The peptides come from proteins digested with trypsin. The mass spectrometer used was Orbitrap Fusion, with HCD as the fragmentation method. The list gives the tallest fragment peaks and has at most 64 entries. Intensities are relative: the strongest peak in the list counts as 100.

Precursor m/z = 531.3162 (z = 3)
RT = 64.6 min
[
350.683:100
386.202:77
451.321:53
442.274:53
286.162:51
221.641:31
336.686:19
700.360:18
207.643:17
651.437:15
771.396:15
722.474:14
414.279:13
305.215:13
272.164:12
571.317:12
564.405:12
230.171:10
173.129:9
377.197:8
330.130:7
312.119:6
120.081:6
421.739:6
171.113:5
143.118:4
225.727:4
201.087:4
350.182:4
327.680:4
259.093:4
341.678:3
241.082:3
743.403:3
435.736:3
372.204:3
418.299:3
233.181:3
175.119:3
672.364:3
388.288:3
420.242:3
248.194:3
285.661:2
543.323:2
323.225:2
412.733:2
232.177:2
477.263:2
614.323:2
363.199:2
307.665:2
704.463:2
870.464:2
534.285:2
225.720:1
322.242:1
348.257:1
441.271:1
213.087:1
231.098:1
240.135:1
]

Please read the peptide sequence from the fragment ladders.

From precursor m/z 531.3162 and charge 3+, the neutral mass comes to 1590.927 Da.

Beginning at water plus a proton (19.018), read the y ions from the C-terminus:
y1 451.321: +432.303 = K(+304.21)
y2 564.405: +113.084 = L/I
y3 651.437: +87.032 = S
y4 722.474: +71.037 = A
Subtracting the last y ion from MH+: 869.46 = an open gap

b ladder, read from the N-terminal end, beginning with a proton (1.007):
b1 442.274: +441.267 = H with the terminal +304.21
b2 571.317: +129.043 = E
b3 700.360: +129.043 = E
b4 771.396: +71.036 = A
b5 870.464: +99.068 = V

It matches [TMTpro]-HEEAVASLK[TMTpro], which is 1590.923 Da by calculation. The ladders do not distinguish L from I.

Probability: 0.99
Ion assignments:
143.12  int. AV-CO
171.11  int. AV
201.09  int. EA
221.64  b1++
231.10  int. EE-CO
241.08  int. EE-H2O
259.09  int. EE
286.16  b2++
305.22  cleaved tag
312.12  int. EEA-H2O
330.13  int. EEA
341.68  b3-H2O++
350.68  b3++
377.20  b4-H2O++
386.20  b4++
414.28  a1
435.74  b5++
442.27  b1
451.32  y1
543.32  a2
564.41  y2
571.32  b2
651.44  y3
672.36  a3
700.36  b3
704.46  y4-H2O
722.47  y4
743.40  a4
771.40  b4
870.46  b5